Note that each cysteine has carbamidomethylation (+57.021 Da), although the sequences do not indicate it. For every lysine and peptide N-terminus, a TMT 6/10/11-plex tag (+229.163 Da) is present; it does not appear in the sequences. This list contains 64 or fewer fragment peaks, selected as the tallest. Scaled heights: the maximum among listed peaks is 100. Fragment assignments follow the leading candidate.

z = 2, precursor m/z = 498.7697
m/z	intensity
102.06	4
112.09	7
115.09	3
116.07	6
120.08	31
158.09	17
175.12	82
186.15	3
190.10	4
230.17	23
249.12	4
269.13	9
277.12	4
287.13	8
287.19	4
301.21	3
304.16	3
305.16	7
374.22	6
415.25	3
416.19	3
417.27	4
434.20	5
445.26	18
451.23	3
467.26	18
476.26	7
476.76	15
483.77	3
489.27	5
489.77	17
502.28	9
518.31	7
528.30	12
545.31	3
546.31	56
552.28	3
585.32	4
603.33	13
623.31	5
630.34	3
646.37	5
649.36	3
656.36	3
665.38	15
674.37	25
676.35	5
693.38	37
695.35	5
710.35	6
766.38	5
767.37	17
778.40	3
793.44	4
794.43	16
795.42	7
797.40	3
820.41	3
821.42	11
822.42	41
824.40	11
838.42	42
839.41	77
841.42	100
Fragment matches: 175.12: y1, 304.16: y2, 451.23: y3, 552.28: y4, 623.31: y5, 710.35: y6, 287.19: b1, 374.22: b2, 445.26: b3, 546.31: b4, 693.38: b5, 822.42: b6, 158.09: y1-NH3, 287.13: y2-NH3, 434.20: y3-NH3, 528.30: b4-H2O, 417.27: a3, 518.31: a4, 665.38: a5, 794.43: a6, 489.77: p-H2O++, 249.12: int(TF), 277.12: int(FE), 102.06: E immonium, 112.09: R-NH3 immonium, 120.08: F immonium, 230.17: whole tag
Candidate: GSATFER
Est. probability: 0.99
Alternatives: -
Calculated monoisotopic mass: 995.5239 Da
Precursor error: +1.0 ppm
Cleavages seen: 6 of 6
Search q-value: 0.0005
Observed mass: 995.525 Da

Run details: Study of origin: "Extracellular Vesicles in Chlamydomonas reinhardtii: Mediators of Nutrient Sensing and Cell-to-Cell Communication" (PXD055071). The sample was obtained from Chlamydomonas reinhardtii. Digested with trypsin. Spectra from Orbitrap Fusion, fragmentation method HCD.